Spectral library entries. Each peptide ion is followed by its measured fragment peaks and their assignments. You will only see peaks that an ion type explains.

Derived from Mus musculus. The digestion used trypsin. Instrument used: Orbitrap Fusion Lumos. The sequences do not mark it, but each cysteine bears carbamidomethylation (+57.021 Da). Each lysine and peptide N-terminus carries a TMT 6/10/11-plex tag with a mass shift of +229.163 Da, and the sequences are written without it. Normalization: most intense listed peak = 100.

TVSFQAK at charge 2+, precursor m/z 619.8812
(120.0810, 6) = imm F
(230.1705, 100) = cleaved tag
(276.1350, 2) = int. FQ
(303.2235, 17) = a1
(331.2185, 43) = b1
(363.1672, 2) = int. SFQ
(376.2764, 34) = y1
(402.2920, 12) = a2
(412.2766, 4) = b2-H2O
(430.2868, 23) = b2
(447.3134, 30) = y2
(489.3245, 5) = a3
(499.3088, 3) = b3-H2O
(517.3193, 24) = b3
(557.3624, 3) = y3-H2O
(558.3457, 10) = y3-NH3
(575.3724, 16) = y3
(610.8731, 5) = prec-H2O²⁺
(636.3929, 8) = a4
(646.3767, 4) = b4-H2O
(664.3878, 14) = b4
(722.4412, 14) = y4
(764.4511, 9) = a5
(791.4609, 2) = y5-H2O
(792.4464, 25) = b5
(809.4728, 29) = y5
(863.4831, 10) = b6
(908.5411, 14) = y6
Match confidence: 0.99